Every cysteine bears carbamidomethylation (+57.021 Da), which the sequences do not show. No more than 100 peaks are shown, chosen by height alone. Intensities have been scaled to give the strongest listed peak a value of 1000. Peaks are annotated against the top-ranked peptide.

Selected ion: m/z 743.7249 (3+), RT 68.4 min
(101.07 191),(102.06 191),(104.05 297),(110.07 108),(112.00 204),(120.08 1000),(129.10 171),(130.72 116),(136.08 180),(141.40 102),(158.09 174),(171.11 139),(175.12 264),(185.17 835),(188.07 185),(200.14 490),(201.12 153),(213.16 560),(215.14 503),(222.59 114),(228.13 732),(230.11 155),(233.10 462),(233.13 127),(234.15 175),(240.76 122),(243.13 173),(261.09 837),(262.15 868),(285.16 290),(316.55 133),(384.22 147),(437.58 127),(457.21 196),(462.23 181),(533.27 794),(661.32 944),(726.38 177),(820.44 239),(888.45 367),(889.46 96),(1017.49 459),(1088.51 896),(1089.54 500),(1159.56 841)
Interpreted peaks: 101.07 [imm(Q)], 102.06 [imm(E)], 104.05 [imm(M)], 158.09 [y1-NH3+], 171.11 [internal GI], 175.12 [y1+], 200.14 [internal IN-CO], 201.12 [internal TV], 215.14 [internal LT], 228.13 [internal IN], 233.10 [a2+], 243.13 [internal EL], 261.09 [b2+], 262.15 [y2+], 285.16 [internal GIN], 384.22 [internal VGIN], 457.21 [b4-H2O+], 462.23 [y4+], 533.27 [y5+], 661.32 [y6+], 888.45 [y8+], 889.46 [y8+ isotope], 1017.49 [y9+], 1088.51 [y10+], 1159.56 [y11+]
Candidate: MELTVVGINIAAENLQAAESR (0.99)
Modifications: none
Molecular formula: C94H161N27O33S
Calculated monoisotopic mass: 2228.1471 Da
Precursor error: +2.6 ppm
Backbone bonds with an ion: 10 of 20
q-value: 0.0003
Residues the ladder does not order: M1-E2, L3-I10, N14-L15, A18-E19

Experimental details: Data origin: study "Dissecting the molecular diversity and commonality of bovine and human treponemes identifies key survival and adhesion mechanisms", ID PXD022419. Conditions of this sample: organism: Treponema pedis; material: cell pellet. Protein cleavage by trypsin. Mass spectrometer: Q Exactive.